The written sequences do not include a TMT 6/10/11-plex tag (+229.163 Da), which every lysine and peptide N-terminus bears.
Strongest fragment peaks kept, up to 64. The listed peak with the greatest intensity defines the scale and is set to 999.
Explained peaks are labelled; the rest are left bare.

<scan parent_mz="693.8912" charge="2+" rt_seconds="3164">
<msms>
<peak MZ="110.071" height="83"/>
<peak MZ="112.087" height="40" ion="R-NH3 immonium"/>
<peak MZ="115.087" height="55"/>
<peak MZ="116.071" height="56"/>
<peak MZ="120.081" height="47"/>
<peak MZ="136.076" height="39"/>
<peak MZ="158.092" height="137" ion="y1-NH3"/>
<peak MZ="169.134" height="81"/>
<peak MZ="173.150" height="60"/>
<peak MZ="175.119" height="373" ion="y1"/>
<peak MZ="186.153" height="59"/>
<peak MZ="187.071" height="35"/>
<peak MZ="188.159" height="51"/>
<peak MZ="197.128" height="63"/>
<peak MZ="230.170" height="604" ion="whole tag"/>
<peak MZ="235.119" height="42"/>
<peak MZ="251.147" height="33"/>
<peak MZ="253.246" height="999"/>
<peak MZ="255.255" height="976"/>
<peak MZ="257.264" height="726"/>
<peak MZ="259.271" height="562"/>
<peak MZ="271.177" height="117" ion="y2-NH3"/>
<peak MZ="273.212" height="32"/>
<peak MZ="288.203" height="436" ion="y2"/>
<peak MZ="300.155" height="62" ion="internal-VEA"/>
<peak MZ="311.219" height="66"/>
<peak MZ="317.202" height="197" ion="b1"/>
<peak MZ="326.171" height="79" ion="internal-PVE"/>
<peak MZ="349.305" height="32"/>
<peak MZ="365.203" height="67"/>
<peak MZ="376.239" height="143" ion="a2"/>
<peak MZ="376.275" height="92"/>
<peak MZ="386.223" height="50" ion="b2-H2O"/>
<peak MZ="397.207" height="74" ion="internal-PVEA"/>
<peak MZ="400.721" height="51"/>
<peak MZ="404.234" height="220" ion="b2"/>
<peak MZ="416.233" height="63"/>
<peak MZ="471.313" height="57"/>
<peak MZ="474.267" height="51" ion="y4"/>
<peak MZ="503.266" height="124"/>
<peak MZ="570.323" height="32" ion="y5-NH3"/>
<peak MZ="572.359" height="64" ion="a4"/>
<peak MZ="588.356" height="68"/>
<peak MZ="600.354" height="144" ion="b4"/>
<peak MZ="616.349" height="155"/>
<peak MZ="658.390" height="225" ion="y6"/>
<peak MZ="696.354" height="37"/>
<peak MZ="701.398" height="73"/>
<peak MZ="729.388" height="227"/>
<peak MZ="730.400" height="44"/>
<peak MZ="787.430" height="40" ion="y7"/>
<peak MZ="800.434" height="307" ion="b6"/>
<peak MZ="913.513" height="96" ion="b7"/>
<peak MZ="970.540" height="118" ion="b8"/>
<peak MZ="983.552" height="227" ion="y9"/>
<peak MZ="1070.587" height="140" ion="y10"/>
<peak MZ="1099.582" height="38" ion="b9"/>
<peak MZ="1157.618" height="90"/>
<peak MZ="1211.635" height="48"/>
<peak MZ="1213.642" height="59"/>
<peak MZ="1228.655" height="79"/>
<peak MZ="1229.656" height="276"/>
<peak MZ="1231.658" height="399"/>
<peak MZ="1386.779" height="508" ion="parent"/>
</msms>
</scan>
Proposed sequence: SSPVEALGELR
Assignment confidence: 0.99
Runners-up: none in contention
Mods: only the fixed ones
Calculated mass: 1385.7717 Da
Precursor mass error: -2.8 ppm
Bonds covered: 9 of 10
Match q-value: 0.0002
Species: Pisum sativum
Measured neutral mass: 1385.768 Da
Stretches of unproven order: P3-V4

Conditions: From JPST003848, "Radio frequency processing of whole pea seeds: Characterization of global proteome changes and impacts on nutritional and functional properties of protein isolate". Taxonomy: Lathyrus oleraceus subsp. oleraceus. Sample details: material: seed protein isolate. Digest: trypsin. These spectra were measured on Q Exactive.